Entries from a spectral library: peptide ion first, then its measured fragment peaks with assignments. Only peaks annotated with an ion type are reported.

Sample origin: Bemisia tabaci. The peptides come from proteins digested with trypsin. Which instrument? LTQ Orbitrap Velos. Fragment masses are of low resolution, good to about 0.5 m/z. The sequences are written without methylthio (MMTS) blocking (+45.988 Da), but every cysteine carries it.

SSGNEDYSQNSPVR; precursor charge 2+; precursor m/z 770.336
787.3(100.0) [y7]
761.5(93.1) [p-H2O²⁺]
753.3(70.3) [b7]
1065.3(66.7) [y9]
950.3(50.4) [y8]
458.4(48.6) [y4]
572.2(45.5) [y5]
683.4(37.4) [y12²⁺]
700.4(31.1) [y6]
788.3(31.0) [y7 iso1]
1066.3(26.4) [y9 iso1]
736.2(21.0) [b7-NH3]
735.2(18.0) [b7-H2O]
1194.4(16.9) [y10]
590.2(16.2) [b6]
1152.2(15.4) [b11-NH3]
1169.2(15.2) [b11]
1082.3(13.4) [b10]
475.2(12.2) [b5]
555.2(11.8) [y5-NH3]
754.3(10.8) [b7 iso1]
701.4(9.7) [y6 iso1]
1047.3(9.0) [y9-H2O]
737.3(8.7) [b7-NH3 iso1]
1365.3(8.6) [b13 or y12]
840.3(7.3) [b8]
1195.4(6.9) [y10 iso1]
1048.2(6.8) [y9-H2O iso1]
968.2(6.4) [b9]
459.3(6.1) [y4 iso1]
554.3(5.2) [y5-H2O]
1170.2(5.2) [b11 iso1]
1083.4(5.1) [b10 iso1]
823.3(3.6) [b8-NH3]
1153.3(3.6) [b11-NH3 iso1]
591.2(3.5) [b6 iso1]
Assignment confidence: confident

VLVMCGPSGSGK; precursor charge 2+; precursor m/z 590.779
968.3(100.0) [y10]
869.3(93.3) [y9]
738.2(84.4) [y8]
484.8(44.3) [y10²⁺]
581.9(29.1) [p-H2O²⁺]
969.3(27.4) [y10 iso1]
213.2(27.0) [b2]
870.2(25.0) [y9 iso1]
532.2(21.8) [y6]
443.3(16.5) [b4]
739.2(15.9) [y8 iso1]
185.1(14.1) [a2]
571.3(13.0) [y7-H2O]
649.3(11.0) [b6]
541.4(10.4) [y11²⁺]
728.3(9.7) [b7-H2O]
977.4(5.1) [b10]
650.3(3.6) [b6 iso1]
444.4(3.2) [b4 iso1]
Assignment confidence: confident

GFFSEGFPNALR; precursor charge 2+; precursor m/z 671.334
570.3(100.0) [y5]
774.4(57.6) [y7]
772.3(35.2) [b7]
754.3(30.7) [b7-H2O]
569.3(27.7) [y10²⁺]
662.4(26.9) [p-H2O²⁺]
571.3(20.6) [y5 iso1]
717.4(20.2) [y6]
990.4(19.1) [y9]
775.4(17.0) [y7 iso1]
903.4(13.7) [y8]
568.1(13.4) [b5]
550.2(12.3) [b5-H2O]
607.2(11.0) [b6-H2O]
773.3(10.9) [b7 iso1]
755.3(10.6) [b7-H2O iso1]
625.2(8.8) [b6]
991.4(7.4) [y9 iso1]
1054.3(6.2) [b10]
1167.4(5.3) [b11]
718.4(4.8) [y6 iso1]
904.4(4.8) [y8 iso1]
540.2(4.3) [a5]
1055.4(3.0) [b10 iso1]
626.4(2.9) [b6 iso1]
1168.4(2.9) [b11 iso1]
744.4(2.9) [a7]
608.2(2.7) [b6-H2O iso1]
Assignment confidence: confident

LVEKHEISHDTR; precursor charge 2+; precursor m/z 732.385
994.3(100.0) [y8]
1188.4(87.4) [b10]
276.3(57.9) [y2]
1189.4(55.3) [b10 iso1]
857.3(38.0) [y7]
615.2(34.3) [y5]
995.3(33.6) [y8 iso1]
723.2(26.4) [p-H2O²⁺]
589.4(25.9) [b5-H2O]
626.4(24.1) [y10²⁺]
561.8(20.6) [y9²⁺]
849.4(17.8) [b7]
497.7(17.1) [y8²⁺]
858.4(12.0) [y7 iso1]
617.4(11.9) [y10-H2O²⁺]
528.2(10.2) [y4]
850.5(8.4) [b7 iso1]
936.4(6.5) [b8]
719.3(5.8) [b6-NH3]
616.3(5.6) [y5 iso1]
839.3(5.4) [y7-H2O]
1251.5(4.9) [y10]
1170.5(4.4) [b10-H2O]
675.8(4.1) [y11²⁺]
1122.4(3.4) [y9]
470.4(3.4) [b4]
258.1(3.0) [y2-H2O]
937.5(2.8) [b8 iso1]
736.4(2.6) [b6]
708.3(2.4) [a6]
918.4(2.4) [b8-H2O]
1171.4(2.1) [b10-H2O iso1]
720.4(1.9) [b6-NH3 iso1]
1252.5(1.7) [y10 iso1]
Assignment confidence: confident